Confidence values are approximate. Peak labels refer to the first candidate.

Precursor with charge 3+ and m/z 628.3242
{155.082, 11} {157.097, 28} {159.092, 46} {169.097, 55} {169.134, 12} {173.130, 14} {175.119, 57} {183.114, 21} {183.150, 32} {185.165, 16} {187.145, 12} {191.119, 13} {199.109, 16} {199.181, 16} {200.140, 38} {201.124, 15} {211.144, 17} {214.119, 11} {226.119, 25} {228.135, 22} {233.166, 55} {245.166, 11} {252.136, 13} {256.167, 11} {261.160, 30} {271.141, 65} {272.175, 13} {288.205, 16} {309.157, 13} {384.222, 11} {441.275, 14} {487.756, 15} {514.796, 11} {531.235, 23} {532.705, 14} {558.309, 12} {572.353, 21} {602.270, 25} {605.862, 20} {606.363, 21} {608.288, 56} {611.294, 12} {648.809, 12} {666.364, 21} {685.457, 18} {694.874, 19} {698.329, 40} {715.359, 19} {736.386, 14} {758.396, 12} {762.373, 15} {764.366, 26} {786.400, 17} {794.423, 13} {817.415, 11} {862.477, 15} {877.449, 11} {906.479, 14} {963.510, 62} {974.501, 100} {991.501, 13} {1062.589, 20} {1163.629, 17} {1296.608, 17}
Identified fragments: y1 +R = 175.119; y2 +L = 288.205; y8 = 991.501; y10 +SW[+31.9898] = 1296.608; y10(2+) = 648.809; y13(2+) +GGL = 762.373; b2 +LF = 261.160; a2 = 233.166; imm(W) = 159.092
Top hit: LFVGGLSW[+31.9898]ETTDKELR, possible, 40%
Measured neutral mass: 1881.951 Da

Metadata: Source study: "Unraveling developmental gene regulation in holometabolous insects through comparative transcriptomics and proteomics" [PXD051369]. The analysed material came from Bombyx mori. Cleaved with trypsin. Mass spectrometer: Orbitrap Exploris 480. Fragmentation method: HCD.